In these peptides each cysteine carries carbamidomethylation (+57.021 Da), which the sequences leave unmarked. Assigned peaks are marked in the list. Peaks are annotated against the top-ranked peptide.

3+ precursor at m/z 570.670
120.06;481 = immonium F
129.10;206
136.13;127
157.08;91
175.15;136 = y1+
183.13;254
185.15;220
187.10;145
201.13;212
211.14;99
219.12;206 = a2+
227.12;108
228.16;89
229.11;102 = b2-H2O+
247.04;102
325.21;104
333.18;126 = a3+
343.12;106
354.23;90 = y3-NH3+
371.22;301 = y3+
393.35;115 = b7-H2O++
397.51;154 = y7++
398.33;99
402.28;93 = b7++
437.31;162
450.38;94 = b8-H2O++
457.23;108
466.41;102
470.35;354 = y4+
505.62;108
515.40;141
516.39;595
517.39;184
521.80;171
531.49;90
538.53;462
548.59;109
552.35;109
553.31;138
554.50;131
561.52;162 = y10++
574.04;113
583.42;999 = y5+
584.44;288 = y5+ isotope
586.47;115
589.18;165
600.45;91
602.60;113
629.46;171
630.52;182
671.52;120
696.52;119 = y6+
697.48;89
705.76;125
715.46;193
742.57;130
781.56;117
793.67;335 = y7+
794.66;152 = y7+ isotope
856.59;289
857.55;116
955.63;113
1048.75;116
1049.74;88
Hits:
#1 VFNDLITNPLIVPVR 0.99
Formula: C80H132N20O21; Share of listed intensity explained: 38%; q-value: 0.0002; Source protein: Ribosome biogenesis protein BOP1 homolog (TGME49_301390, A0A125YLE8); Residues: 999-1013; Protein's organism: Toxoplasma gondii; Precursor neutral mass: 1708.988 Da; Residues whose order the peaks leave open: V1-L5, I6-T7, P13-V14

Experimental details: Derived from Toxoplasma gondii. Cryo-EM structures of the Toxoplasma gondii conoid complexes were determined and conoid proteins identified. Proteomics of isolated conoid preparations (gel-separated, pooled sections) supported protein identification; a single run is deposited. Cleaved with trypsin. The mass spectrometer used for acquisition was Orbitrap Eclipse. Fragment masses are of low resolution, good to about 0.5 m/z.